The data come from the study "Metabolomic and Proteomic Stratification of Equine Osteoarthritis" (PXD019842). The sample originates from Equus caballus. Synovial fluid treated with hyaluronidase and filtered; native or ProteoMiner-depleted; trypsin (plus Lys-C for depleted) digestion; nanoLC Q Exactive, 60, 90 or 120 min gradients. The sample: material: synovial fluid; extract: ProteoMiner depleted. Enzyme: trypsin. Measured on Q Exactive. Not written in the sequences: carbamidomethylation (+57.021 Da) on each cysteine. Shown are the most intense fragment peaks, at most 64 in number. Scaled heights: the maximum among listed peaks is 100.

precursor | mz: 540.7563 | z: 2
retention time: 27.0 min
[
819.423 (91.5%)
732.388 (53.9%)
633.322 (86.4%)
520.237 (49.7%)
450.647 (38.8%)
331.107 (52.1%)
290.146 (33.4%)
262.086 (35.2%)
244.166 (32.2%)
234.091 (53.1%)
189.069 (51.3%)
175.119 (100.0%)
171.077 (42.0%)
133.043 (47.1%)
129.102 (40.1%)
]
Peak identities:
175.119  y1
290.146  y2
520.237  y4
633.322  y5
732.388  y6
819.423  y7
262.086  b2
331.107  b3-H2O
133.043  a1
234.091  a2
Shortlist: {"CTSVITEDR": "99%"}
Modifications: only the fixed ones | Chemical formula: C42H73N13O18S | Precursor mass error: +5.8 ppm | Share of listed intensity explained: 75% | Backbone bonds with an ion: 6 of 8 | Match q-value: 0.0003 | Observed mass: 1079.498 Da | Peptide ends: one end was not made by the enzyme